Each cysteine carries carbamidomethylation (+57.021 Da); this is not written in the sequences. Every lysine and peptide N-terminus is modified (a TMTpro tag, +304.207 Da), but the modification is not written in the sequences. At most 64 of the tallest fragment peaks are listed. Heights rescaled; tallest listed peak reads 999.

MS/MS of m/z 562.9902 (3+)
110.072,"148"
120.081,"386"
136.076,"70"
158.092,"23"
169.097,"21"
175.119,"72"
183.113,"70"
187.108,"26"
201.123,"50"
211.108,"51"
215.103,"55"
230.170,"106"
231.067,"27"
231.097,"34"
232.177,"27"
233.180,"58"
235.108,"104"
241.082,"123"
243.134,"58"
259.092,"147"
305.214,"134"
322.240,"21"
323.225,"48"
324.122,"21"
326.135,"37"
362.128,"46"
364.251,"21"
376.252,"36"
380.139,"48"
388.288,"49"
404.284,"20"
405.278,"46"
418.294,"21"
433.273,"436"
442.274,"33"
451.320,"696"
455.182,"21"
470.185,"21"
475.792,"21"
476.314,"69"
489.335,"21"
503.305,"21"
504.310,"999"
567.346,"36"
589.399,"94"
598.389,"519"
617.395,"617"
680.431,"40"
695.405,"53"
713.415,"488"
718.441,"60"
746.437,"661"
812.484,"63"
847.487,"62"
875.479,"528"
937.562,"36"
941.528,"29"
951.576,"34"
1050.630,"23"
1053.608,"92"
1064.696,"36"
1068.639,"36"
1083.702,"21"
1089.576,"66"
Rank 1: QALEEVDFK (prob. 99%)
Matched intensity: 79%
Bond coverage: 8 of 8
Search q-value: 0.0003
Order taken from the database: none
Matched peaks: 120.081 (immonium F), 187.108 (internal-VD-CO), 215.103 (internal-VD), 231.097 (internal-EE-CO), 241.082 (internal-EE-H2O), 243.134 (internal-LE), 259.092 (internal-EE), 305.214 (cleaved tag), 405.278 (a1), 433.273 (b1), 451.320 (y1), 476.314 (a2), 504.310 (b2), 589.399 (a3), 598.389 (y2), 617.395 (b3), 695.405 (y3-H2O), 713.415 (y3), 718.441 (a4), 746.437 (b4), 812.484 (y4), 847.487 (a5), 875.479 (b5), 941.528 (y5), 1089.576 (b7)

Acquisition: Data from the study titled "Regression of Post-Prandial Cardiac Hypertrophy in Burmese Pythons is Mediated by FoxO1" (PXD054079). The sample was taken from Python bivittatus. Experimental condition: material: heart ventricle tissue; mixed: pooled feeding timepoints (TMT multiplex). The protease used was trypsin. The instrument used was Q Exactive HF-X. Fragment peaks have been charge-reduced to 1+ wherever their charge could be determined.